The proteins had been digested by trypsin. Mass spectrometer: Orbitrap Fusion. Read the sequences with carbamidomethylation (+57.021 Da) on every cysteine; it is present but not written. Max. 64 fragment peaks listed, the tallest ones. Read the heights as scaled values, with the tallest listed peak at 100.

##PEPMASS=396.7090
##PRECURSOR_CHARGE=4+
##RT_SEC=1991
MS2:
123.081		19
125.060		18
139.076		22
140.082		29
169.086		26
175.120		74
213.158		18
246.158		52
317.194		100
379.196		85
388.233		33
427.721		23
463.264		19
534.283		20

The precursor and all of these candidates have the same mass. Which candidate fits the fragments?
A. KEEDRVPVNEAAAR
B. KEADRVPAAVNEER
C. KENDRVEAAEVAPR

A, sequence KEEDRVPVNEAAAR. Matches (b and y ions) = 7 for A, 1 for B and 1 for C.

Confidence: secure, 99%
Assigned peaks:
175.120 → y1
246.158 → y2
317.194 → y3
388.233 → y4
379.196 → b6++
427.721 → b7++
534.283 → b9++